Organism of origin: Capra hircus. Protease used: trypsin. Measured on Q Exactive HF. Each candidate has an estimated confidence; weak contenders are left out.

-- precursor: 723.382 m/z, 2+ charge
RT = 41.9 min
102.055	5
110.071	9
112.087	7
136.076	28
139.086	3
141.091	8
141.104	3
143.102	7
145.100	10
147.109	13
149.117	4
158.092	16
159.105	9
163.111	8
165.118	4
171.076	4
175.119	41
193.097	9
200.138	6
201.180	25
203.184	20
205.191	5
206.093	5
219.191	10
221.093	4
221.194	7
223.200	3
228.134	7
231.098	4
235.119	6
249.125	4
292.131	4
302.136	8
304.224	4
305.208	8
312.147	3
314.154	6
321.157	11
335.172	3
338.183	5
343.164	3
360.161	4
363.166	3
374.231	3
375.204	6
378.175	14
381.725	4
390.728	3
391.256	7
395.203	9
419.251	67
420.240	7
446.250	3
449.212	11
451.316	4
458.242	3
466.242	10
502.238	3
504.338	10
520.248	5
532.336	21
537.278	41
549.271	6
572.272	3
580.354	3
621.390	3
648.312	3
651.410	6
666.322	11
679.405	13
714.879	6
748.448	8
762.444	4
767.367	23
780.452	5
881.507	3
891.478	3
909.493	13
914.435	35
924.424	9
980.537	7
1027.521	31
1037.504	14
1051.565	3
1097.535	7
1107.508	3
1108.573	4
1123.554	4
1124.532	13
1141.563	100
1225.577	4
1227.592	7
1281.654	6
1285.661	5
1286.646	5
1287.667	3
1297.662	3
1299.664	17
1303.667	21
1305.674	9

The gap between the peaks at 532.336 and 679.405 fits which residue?
The interval measures 147.069 and matches phenylalanine (F), residue mass 147.068.

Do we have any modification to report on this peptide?
Modified: yes (an iTRAQ 8-plex tag on the N-terminus).

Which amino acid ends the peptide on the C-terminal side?
That is arginine (R).

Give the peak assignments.
immonium E (102.06), immonium R-NH3 (112.09), immonium Y (136.08), y1-NH3 (158.09), y1 (175.12), GY-CO internal (193.10), GY internal (221.09), TE internal (231.10), FT internal (249.13), AGY internal (292.13), TEA internal (302.14), y2-NH3 (321.16), y2 (338.18), AAGY internal (363.17), y3-NH3 (378.18), a1 (391.26), y3 (395.20), b1 (419.25), y4-NH3 (449.21), y4 (466.24), a2 (504.34), y5-NH3 (520.25), b2 (532.34), y5 (537.28), y6-H2O (648.31), a3 (651.41), y6 (666.32), b3 (679.41), prec-NH3++ (714.88), b4-H2O (762.44), y7 (767.37), b4 (780.45), a5 (881.51), b5-H2O (891.48), b5 (909.49), y8 (914.44), b6 (980.54), y9 (1027.52), b7 (1051.57), b8 (1108.57)

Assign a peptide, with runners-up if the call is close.
#1 [+304.2054]-NLFTEAAGYR (0.99)

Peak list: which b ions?
b1, b2, b3, b4, b5, b6, b7 and b8.

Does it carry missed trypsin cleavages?
No.

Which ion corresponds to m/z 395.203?
m/z 395.203 = y3; the last 3 residues (GYR), charge 1+.